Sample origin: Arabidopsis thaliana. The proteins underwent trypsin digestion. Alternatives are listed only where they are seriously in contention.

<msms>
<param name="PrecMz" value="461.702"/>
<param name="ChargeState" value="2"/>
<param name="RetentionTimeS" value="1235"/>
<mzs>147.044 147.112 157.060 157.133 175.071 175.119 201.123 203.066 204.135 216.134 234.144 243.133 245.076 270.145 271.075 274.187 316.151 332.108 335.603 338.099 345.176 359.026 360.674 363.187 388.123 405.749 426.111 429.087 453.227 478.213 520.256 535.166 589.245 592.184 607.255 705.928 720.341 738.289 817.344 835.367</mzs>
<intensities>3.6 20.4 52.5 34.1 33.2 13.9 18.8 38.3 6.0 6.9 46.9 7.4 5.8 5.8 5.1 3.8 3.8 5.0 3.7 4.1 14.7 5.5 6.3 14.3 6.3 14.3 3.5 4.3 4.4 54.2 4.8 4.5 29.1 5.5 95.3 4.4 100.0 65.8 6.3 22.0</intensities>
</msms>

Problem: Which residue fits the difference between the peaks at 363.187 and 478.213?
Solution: The spacing of 115.026 matches aspartate (D), whose residue mass is 115.027.

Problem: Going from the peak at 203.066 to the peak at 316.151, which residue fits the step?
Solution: For a gap of 113.085, the match is leucine or isoleucine (L/I), with residue mass 113.084.

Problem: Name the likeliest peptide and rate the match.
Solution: SDLEDESK
Confidence in the match: 99%

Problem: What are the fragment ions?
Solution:
m/z 147.112: y1
m/z 175.071: a2
m/z 203.066: b2
m/z 216.134: y2-H2O
m/z 234.144: y2
m/z 243.133: int(LE)
m/z 245.076: int(ED)
m/z 316.151: b3
m/z 332.108: int(DES)
m/z 345.176: y3-H2O
m/z 360.674: y6++
m/z 363.187: y3
m/z 478.213: y4
m/z 589.245: y5-H2O
m/z 607.255: y5
m/z 720.341: y6
m/z 835.367: y7